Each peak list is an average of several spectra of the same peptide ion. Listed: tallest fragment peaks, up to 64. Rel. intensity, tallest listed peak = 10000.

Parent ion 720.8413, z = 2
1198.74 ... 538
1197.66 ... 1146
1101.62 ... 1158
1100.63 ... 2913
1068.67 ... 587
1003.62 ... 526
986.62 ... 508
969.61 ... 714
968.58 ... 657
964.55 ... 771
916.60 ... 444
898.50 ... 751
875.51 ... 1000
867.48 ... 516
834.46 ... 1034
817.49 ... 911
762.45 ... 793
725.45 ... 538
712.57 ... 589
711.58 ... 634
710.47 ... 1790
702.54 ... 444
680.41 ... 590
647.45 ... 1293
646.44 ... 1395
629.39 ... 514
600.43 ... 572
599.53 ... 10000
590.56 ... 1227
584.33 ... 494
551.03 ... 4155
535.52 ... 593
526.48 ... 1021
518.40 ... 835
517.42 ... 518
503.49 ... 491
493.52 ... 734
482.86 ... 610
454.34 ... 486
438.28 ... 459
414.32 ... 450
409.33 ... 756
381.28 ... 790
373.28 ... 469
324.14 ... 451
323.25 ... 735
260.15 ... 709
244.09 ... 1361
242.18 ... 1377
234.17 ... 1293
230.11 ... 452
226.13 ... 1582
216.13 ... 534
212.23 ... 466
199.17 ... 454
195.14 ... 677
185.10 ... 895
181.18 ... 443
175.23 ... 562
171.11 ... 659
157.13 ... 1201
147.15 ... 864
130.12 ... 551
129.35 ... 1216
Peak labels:
147.15 y1
226.13 b2-H2O
234.17 y2
244.09 b2
323.25 b3-H2O
381.28 y3
438.28 b4
518.40 y4
551.03 y9²⁺
590.56 y10-H2O²⁺
599.53 y10²⁺
629.39 y5-H2O
762.45 y6
875.51 y7
986.62 y8-NH3
1003.62 y8
1100.63 y9
1101.62 y9 M+1
1197.66 y10
1198.74 y10 M+1
Putative IDs:
#1 ENPPQLDEHFSK, probability 99%
Modifications: none; Chemical formula: C63H93N17O22; Calculated mass: 1439.6681 Da; Explained intensity: 51%; Order not shown by the fragments: E1-N2, D7-E8

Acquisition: Sample organism: Zea mays. Ion dissociation was performed by HCD. Low-resolution MS/MS; allow 0.5 m/z on fragment masses.